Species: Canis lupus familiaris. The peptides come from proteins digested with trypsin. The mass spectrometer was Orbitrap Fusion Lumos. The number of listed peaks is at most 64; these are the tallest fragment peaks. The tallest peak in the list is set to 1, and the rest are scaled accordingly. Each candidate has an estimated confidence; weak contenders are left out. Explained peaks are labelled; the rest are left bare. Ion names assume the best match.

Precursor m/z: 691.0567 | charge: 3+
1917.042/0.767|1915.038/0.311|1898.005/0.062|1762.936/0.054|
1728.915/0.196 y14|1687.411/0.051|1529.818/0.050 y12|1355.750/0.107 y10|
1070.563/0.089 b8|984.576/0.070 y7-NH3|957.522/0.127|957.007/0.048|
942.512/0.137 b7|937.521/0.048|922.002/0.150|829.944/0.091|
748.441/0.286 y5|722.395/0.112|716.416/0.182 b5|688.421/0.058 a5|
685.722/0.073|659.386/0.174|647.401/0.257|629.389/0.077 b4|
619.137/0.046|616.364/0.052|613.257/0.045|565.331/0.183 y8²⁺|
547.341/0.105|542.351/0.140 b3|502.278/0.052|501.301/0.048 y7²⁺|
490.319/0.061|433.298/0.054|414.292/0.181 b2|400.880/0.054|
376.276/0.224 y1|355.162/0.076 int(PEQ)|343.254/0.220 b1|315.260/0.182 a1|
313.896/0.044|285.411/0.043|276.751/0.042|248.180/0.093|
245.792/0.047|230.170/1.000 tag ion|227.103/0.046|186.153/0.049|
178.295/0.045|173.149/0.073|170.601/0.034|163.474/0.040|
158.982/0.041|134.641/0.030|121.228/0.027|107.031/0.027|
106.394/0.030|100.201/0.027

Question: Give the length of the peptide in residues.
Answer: Peptide length = 15 residues.

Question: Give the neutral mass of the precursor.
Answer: Multiplying (m/z − 1.00728) by 3 gives a neutral mass of 2070.148 Da.

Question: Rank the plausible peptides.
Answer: (+229.16)-LAQSSPEQPRPSTSK(+229.16) (confidence 99%)

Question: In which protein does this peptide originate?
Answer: PML nuclear body scaffold (A0A8C0Z1H2), residues 542 to 556; it is shared, with other genes numbering 6.

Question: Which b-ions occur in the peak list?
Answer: b1, b2, b3, b4, b5, b7 and b8.